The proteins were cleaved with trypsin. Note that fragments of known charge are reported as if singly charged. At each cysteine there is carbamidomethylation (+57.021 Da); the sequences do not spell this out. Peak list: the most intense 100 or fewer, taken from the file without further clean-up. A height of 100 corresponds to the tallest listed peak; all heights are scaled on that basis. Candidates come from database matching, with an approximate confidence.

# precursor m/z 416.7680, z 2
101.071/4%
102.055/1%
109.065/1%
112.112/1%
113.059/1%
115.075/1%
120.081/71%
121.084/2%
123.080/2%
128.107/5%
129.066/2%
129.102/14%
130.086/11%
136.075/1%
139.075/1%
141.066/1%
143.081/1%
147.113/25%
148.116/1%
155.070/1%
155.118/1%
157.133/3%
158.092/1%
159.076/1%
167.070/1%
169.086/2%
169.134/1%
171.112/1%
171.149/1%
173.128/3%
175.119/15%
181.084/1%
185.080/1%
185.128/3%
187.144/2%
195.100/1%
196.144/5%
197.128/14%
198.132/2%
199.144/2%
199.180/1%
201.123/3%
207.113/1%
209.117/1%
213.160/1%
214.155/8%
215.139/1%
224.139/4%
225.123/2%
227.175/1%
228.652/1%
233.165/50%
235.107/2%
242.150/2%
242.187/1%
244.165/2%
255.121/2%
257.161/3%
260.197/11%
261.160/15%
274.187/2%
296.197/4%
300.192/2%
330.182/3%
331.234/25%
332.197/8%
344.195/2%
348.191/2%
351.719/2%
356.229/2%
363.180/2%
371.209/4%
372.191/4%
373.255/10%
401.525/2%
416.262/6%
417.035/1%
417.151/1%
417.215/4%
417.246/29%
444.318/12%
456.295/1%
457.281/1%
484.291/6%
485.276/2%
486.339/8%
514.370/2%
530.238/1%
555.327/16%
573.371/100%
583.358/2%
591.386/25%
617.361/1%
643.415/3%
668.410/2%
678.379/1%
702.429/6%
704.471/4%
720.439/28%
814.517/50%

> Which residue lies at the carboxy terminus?
That is lysine (K).

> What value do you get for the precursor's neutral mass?
With 1.00728 as the proton mass, (m/z − 1.00728) × 2 = 831.521 Da.

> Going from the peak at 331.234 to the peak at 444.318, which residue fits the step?
Observed difference: 113.084. Matching residue: leucine or isoleucine (L/I). Residue mass: 113.084.

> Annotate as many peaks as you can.
147.113: y1 +K
260.197: y2 +L
331.234: y3 +A
444.318: y4 +I
591.386: y5 +F
296.197: y5^2+
704.471: y6 +L
242.150: b2 +QL
129.102: y1-18
130.086: y1-17
242.187: y2-18
224.139: b2-18
225.123: b2-17
371.209: b3-18
372.191: b3-17
484.291: b4-18
485.276: b4-17
555.327: b5-18
668.410: b6-18
101.071: a1
214.155: a2
332.197: FIA internal
120.081: immonium F
121.084: immonium F M+1
148.116: y1 M+1

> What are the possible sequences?
#1 QLFIALK	almost certain, 99%

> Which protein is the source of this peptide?
Serine/threonine-protein kinase PRP4 homolog (LOC104221271, A0A1U7W7H2, Nicotiana sylvestris), residues 805 to 811 (shared; other genes: 2).